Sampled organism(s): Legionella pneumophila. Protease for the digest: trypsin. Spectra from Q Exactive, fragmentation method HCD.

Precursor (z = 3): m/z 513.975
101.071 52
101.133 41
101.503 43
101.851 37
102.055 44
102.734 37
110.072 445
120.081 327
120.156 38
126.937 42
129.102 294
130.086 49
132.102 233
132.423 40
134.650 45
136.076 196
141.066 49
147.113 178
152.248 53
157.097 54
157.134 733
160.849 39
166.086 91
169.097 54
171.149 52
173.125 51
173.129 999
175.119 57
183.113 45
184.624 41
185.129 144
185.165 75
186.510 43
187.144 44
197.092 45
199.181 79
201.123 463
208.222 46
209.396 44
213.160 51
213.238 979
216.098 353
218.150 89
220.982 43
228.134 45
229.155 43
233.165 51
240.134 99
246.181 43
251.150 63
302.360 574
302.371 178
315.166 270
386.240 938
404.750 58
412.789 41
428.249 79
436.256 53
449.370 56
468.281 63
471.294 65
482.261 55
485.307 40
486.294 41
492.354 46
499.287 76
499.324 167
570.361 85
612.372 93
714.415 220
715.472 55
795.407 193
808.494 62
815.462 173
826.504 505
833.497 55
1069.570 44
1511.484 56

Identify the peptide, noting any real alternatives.
- ALSQVILTGSAIPAAK, probability 99%

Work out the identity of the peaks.
ion	m/z
y4	386.240
a2	157.134
b8	826.504
y2-NH3	201.123
internal-GSA	216.098
y1-H2O	129.102
internal-SQV	315.166
y8	714.415
y1	147.113
y9	815.462
y5	499.324
b2	185.129
internal-PAA	240.134
b6	612.372
y2	218.150
y6	570.361
internal-LSQV	428.249
b5	499.287
a5	471.294
b8-H2O	808.494
b5-NH3	482.261
imm Q	101.071
y1-NH3	130.086